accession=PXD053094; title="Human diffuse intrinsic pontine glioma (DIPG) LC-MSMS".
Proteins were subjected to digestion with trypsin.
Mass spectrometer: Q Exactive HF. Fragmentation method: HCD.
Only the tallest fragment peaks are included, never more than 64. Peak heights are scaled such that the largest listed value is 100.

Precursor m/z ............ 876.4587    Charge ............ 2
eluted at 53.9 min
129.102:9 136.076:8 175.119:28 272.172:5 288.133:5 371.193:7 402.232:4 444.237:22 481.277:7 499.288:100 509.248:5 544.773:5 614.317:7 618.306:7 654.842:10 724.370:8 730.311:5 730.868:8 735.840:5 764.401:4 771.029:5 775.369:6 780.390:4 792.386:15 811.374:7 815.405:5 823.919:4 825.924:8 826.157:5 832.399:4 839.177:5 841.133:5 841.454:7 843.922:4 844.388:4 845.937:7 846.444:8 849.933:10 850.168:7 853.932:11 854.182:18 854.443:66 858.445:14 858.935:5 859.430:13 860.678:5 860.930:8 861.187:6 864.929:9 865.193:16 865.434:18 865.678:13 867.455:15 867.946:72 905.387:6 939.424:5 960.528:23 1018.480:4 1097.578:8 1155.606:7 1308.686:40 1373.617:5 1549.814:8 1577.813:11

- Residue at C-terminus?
  Arginine [R].

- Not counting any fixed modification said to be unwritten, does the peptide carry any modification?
  Nope.

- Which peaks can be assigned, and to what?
  175.12 y1 +R; 960.53 y9; 1097.58 y10 +H; 1308.69 y12 +PN; 654.84 y12^2; 825.92 y14^2 +WR; 288.13 b2 +TW; 444.24 b3 +R; 792.39 b6 +PNH; 509.25 b8^2 +PQ; 544.77 b9^2 +A; 618.31 b10^2 +F; 1577.81 b14; 846.44 y8-NH3; 724.37 y13-NH3^2; 775.37 b6-NH3; 730.87 b13-H2O^2; 780.39 b14-H2O^2; 867.46 parent-H2O^2; 867.95 parent-NH3^2

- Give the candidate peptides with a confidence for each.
  TWRPNHPQAFVGSVR
Chance of being right: 0.99

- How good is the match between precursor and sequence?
  A theoretical m/z of 876.4581 puts the error at +0.7 ppm.

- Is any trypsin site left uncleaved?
  No missed cleavages.

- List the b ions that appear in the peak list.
  b2, b3, b6, b8, b9, b10 and b14.

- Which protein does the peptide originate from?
  Thyroid transcription factor 1-associated protein 26 (CCDC59, Q9P031), residues 36 to 50.